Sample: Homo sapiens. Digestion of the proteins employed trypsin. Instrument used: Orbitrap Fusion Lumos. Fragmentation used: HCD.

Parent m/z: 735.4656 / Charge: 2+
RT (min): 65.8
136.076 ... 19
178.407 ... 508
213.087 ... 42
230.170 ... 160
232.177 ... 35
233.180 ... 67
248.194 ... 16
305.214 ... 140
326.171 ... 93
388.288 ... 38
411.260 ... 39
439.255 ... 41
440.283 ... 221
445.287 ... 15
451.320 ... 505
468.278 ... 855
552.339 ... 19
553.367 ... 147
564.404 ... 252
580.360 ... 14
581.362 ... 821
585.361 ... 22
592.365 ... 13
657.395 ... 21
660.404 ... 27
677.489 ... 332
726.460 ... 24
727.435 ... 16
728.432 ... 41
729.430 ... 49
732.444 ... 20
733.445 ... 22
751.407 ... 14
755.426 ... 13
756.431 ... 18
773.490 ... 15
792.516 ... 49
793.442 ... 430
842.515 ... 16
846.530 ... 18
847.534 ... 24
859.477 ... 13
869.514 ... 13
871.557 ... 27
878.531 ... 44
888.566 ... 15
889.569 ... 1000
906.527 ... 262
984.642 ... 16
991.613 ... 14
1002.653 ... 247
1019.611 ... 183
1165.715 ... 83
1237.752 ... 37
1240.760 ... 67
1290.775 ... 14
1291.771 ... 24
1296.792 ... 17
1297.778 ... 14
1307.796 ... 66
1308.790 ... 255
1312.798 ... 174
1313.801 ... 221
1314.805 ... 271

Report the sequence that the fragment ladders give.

The uncharged mass of the precursor at m/z 735.4656 (2+) is 1468.917 Da.

y ladder as read from the C-terminus, with water plus a proton (19.018) as the base:
y1 451.320: +432.302 = K(+304.21)
y2 564.404: +113.084 = L/I
y3 677.489: +113.085 = L/I
y4 792.516: +115.027 = D
y5 889.569: +97.053 = P
y6 1002.653: +113.084 = L/I
Last y -> MH+ (whole peptide): 467.27 = Y with the terminal +304.21

b series read N-terminus first; origin at a proton (1.007):
b1 468.278: +467.271 = Y with the terminal +304.21
b2 581.362: +113.084 = L/I
b4 793.442: +212.080 = a mass that would fit D + P
b5 906.527: +113.085 = L/I
b6 1019.611: +113.084 = L/I
MH+ minus water minus the last b ion: 432.30 = K(+304.21)

The peptide comes out as [TMTpro]-YLPDIIK[TMTpro], calculated mass 1468.915 Da. These steps cannot tell L from I.

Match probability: 99%
Ions assigned:
451.32 → y1
564.40 → y2
677.49 → y3
792.52 → y4
889.57 → y5
445.29 → y5^2+
1002.65 → y6
468.28 → b1
581.36 → b2
793.44 → b4
906.53 → b5
1019.61 → b6
871.56 → y5-H2O
984.64 → y6-H2O
660.40 → b3-H2O
440.28 → a1
553.37 → a2
878.53 → a5
991.61 → a6
726.46 → precursor-H2O^2+
213.09 → PD internal
326.17 → LPD internal
439.26 → LPDI internal
136.08 → imm(Y)
305.21 → whole tag